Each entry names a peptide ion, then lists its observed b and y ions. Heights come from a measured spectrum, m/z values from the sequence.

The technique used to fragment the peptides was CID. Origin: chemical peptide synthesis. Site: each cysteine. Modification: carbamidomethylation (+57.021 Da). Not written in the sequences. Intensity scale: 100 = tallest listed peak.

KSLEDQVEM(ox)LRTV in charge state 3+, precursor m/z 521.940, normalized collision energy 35
216.134	2	b2
219.134	14	y2
229.634	3	b4^2
244.663	3	y4^2
287.148	1	b5^2
318.181	11	y5^2
329.218	4	b3
351.177	11	b6^2
375.235	35	y3
382.702	35	y6^2
400.711	19	b7^2
432.236	17	y7^2
458.261	14	b4
465.232	32	b8^2
488.319	42	y4
496.266	7	y8^2
538.750	40	b9^2
553.779	10	y9^2
573.288	10	b5
595.292	28	b10^2
618.300	11	y10^2
635.354	63	y5
673.343	100	b11^2
674.842	11	y11^2
701.346	55	b6
718.359	14	y12^2
723.867	51	b12^2
764.397	51	y6
800.415	40	b7
863.466	6	y7
929.457	7	b8
1076.493	2	b9

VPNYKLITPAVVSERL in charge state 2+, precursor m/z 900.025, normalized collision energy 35
288.203	2	y2
311.171	3	b3
474.235	12	b4
486.280	4	y9^2
504.278	9	y4
598.856	5	b11^2
599.364	4	y11^2
602.330	19	b5
603.346	15	y5
663.411	8	y12^2
702.414	3	y6
715.414	26	b6
744.943	19	y13^2
773.452	3	y7
801.964	11	y14^2
828.498	47	b7
834.478	13	b15^2
850.491	42	y15^2
870.504	80	y8
929.545	27	b8
971.552	100	y9
1084.636	87	y10
1097.635	2	b10
1196.704	6	b11
1197.720	83	y11
1295.772	5	b12
1325.815	23	y12
1488.878	7	y13
1511.847	2	b14
1602.921	4	y14

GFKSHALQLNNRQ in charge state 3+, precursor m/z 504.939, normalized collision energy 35
147.076	2	y1
205.097	11	b2
266.135	2	y4^2
279.145	6	b5^2
303.178	4	y2
314.664	20	b6^2
322.677	8	y5^2
333.192	5	b3
371.206	30	b7^2
386.707	13	y6^2
417.220	27	y3
420.224	6	b4
435.235	67	b8^2
443.249	11	y7^2
478.767	11	y8^2
491.777	60	b9^2
531.263	90	y4
547.297	7	y9^2
548.799	16	b10^2
557.283	18	b5
590.813	25	y10^2
605.820	4	b11^2
628.320	28	b6
644.347	100	y5
654.860	73	y11^2
683.871	38	b12^2
741.404	26	b7
772.406	53	y6
869.463	8	b8
885.490	7	y7
956.527	4	y8
982.547	1	b9

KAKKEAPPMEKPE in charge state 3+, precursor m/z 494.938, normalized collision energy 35
200.139	1	b2
245.113	8	y2
328.234	5	b3
365.676	7	y6^2
373.208	1	y3
377.235	31	b7^2
414.202	100	y7^2
425.761	8	b8^2
449.721	4	y8^2
456.329	3	b4
502.251	2	y4
555.802	8	b10^2
578.289	3	y10^2
585.372	2	b5
619.850	11	b11^2
633.291	5	y5
642.337	11	y11^2
656.409	21	b6
677.855	38	y12^2
730.344	40	y6
753.462	1	b7
827.397	6	y7

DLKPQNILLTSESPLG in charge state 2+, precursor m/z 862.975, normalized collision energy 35
286.176	45	y3
357.213	6	b3
373.208	26	y4
454.266	2	b4
502.251	6	y5
518.313	4	b9^2
568.837	2	b10^2
582.325	8	b5
589.283	41	y6
612.353	2	b11^2
676.875	2	b12^2
690.330	79	y7
696.367	10	b6
720.391	10	b13^2
748.920	35	y14^2
768.917	15	b14^2
803.415	61	y8
805.462	19	y15^2
809.452	53	b7
825.459	40	b15^2
916.499	39	y9
922.536	54	b8
1029.583	7	y10
1035.620	98	b9
1136.667	100	b10
1143.626	5	y11
1223.699	11	b11
1352.742	37	b12
1368.737	53	y13
1439.774	85	b13

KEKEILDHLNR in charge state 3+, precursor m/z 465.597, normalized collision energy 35
175.119	7	y1
258.145	3	b2
270.156	39	y4^2
289.162	12	y2
327.670	9	y5^2
371.229	3	b6^2
384.212	8	y6^2
386.240	4	b3
402.246	31	y3
428.742	13	b7^2
440.754	24	y7^2
497.272	16	b8^2
505.275	10	y8^2
515.282	2	b4
539.305	31	y4
553.814	4	b9^2
569.322	65	y9^2
610.835	6	b10^2
628.366	4	b5
633.844	100	y10^2
654.332	19	y5
741.451	2	b6
767.416	7	y6
856.477	7	b7
880.500	3	y7
1009.543	2	y8

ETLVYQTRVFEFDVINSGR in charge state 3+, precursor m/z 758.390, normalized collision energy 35
231.098	1	b2
232.140	2	y2
319.172	7	y3
344.182	3	b3
433.215	38	y4
443.250	6	b4
454.235	3	y8^2
496.264	5	b8^2
518.757	3	y9^2
546.299	79	y5
592.291	11	y10^2
606.313	3	b5
619.332	4	b10^2
641.825	4	y11^2
645.368	33	y6
683.854	9	b11^2
719.875	6	y12^2
734.372	5	b6
770.399	15	y13^2
814.901	34	b13^2
834.429	23	y14^2
835.420	6	b7
864.436	49	b14^2
907.463	38	y8
915.960	100	y15^2
920.978	25	b15^2
965.495	31	y16^2
977.999	5	b16^2
991.521	6	b8
1022.037	20	y17^2
1036.506	16	y9
1050.026	3	b18^2
1072.560	16	y18^2
1090.589	9	b9
1183.574	11	y10
1237.658	4	b10
1282.643	2	y11
1366.700	2	b11

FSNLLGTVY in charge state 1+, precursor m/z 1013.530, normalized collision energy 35
462.235	4	b4
552.303	5	y5
575.319	16	b5
632.340	22	b6
733.388	13	b7
779.430	40	y7
832.456	100	b8

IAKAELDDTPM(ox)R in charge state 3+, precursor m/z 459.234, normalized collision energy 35
157.115	6	b3^2
175.119	2	y1
185.128	13	b2
210.107	21	y3^2
257.155	3	b5^2
260.631	13	y4^2
313.223	10	b3
318.145	5	y5^2
322.154	3	y2
371.211	38	b7^2
375.658	5	y6^2
384.261	10	b4
419.207	100	y3
428.724	38	b8^2
432.200	38	y7^2
479.248	55	b9^2
496.721	1	y8^2
513.303	10	b5
520.255	22	y4
527.774	3	b10^2
532.240	2	y9^2
596.287	40	y10^2
601.292	5	b11^2
626.387	16	b6
631.806	38	y11^2
635.282	22	y5
741.414	16	b7
750.309	7	y6
856.441	7	b8
957.489	7	b9